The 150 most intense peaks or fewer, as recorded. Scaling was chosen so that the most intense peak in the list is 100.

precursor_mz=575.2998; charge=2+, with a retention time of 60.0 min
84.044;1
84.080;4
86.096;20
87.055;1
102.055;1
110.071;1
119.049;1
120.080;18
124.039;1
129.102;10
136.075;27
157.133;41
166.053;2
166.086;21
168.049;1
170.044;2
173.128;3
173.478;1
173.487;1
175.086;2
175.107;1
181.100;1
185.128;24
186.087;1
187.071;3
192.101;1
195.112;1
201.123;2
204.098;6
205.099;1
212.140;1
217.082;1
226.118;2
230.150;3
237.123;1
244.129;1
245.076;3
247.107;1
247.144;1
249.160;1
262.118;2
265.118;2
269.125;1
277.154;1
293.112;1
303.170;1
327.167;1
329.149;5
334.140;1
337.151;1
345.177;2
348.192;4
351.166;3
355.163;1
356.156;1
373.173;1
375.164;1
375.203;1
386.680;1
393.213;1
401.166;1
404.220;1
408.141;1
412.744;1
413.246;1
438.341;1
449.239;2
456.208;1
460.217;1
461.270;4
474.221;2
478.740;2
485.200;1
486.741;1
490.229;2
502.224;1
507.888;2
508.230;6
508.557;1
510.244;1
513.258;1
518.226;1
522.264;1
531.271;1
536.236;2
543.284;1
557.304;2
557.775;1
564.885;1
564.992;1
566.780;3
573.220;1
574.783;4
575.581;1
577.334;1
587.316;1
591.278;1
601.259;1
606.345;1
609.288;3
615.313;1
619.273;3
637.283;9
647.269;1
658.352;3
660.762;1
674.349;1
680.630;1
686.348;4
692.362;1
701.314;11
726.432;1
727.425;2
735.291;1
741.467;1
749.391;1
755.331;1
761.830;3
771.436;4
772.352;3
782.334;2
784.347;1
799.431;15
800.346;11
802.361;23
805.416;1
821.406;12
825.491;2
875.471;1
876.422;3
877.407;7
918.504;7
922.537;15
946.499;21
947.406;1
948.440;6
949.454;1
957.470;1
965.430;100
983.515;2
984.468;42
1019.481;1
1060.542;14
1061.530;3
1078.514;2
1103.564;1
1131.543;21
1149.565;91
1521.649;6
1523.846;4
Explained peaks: imm. E-18 (84.04); imm. L/I (86.10); imm. N (87.06); imm. E (102.06); imm. F (120.08); a(2) (157.13); b(2) (185.13); y(2)-18 (186.09); y(2)-17 (187.07); y(2) (204.10); y(2) isotope (205.10); y(3)-17 (334.14); y(3) (351.17); y(6)^2+ (375.20); internal SERE (502.22); b(9)-17^2+ (522.26); y(9)-17^2+ (531.27); b(5) (557.30); precursor-17^2+ (566.78); a(6) (658.35); b(6) (686.35); y(6) (749.39); a(7) (771.44); b(7) (799.43); a(8) (918.50); b(8) (946.50); y(8)-17 (948.44); b(9) (1060.54); y(9)-17 (1061.53)
Potential peptides: {"ALSERELFNA": "99%"}
Mods: none
Formula: C50H80N14O17
Share of listed intensity explained: 27%
Backbone bonds with an ion: 7 of 9
Species: Homo sapiens
Precursor neutral mass: 1148.585 Da
Order taken from the database: A1-L2, S3-E4
Likely interfering peptide: ALYTKDEYF (2+, m/z 575.28): y(1) (166.09); y(2) (329.15); b(3) (348.19); b(4) (449.24); y(4) (573.22); b(5) (577.33); b(6) (692.36); y(5) (701.31); y(6) (802.36); b(7) (821.41); y(7) (965.43); b(8) (984.47); y(8) (1078.51)

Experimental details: The sample originates from Homo sapiens. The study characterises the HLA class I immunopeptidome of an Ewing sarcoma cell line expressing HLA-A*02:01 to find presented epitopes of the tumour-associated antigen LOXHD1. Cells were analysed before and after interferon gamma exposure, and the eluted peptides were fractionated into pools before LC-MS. Recorded for this sample: run type: fraction series; strain: SK-N-MC expressing HLA-A*02:01; material: cells; health: Ewing sarcoma; treatment: untreated; extract: HLA class I peptides (bb7.2 immunoprecipitation); fraction: 1. The spectra come from peptides that were not subjected to protease digestion. The spectra were recorded on Orbitrap Fusion.